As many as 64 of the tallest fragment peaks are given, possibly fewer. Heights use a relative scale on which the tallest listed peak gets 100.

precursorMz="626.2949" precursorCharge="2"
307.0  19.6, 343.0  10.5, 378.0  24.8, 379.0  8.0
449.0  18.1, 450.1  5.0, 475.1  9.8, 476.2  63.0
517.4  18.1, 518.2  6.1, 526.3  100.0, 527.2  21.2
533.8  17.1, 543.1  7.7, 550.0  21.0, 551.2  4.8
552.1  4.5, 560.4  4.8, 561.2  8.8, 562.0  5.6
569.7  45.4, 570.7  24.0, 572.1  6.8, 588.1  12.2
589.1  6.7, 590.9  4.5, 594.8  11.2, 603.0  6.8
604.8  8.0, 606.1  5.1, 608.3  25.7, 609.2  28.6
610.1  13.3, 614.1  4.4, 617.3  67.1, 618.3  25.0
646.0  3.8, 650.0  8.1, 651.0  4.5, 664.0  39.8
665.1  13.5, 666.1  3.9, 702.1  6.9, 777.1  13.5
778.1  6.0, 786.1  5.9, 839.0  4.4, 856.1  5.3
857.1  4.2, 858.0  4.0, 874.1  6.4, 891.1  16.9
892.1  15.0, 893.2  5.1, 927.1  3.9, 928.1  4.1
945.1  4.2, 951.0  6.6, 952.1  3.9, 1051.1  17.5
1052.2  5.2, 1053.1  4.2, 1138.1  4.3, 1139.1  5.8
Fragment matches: y2 (307.0) | y3 (378.0) | y4 (449.0) | y5 (550.0) | y6 (664.0) | y7 (777.1) | y8 (891.1) | y9 (1051.1) | y9 2+ (526.3) | y10 2+ (569.7) | b4 (475.1) | b5 (588.1) | b6 (702.1) | b9 (945.1) | y6-H2O (646.0) | b3-H2O (343.0) | b7-NH3 (786.1) | b8-H2O (856.1) | b9-H2O (927.1) | b9-NH3 (928.1) | p-H2O 2+ (617.3) | y3 isotope (379.0) | y4 isotope (450.1) | y5 isotope (551.2) | y6 isotope (665.1) | y7 isotope (778.1) | y9 isotope (1052.2)
Possible identities:
#1 ISC(+57.02)NLNTAAC(+57.02)K (secure)
Modifications: carbamidomethylation on C3 and carbamidomethylation on C10 | Formula: C49H86N16O18S2 | Intensity explained: 55% | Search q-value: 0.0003 | Neutral mass: 1250.575 Da

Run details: Digestion enzyme: trypsin. The fragments were produced by CID. Fragment masses are of low resolution, good to about 0.5 m/z.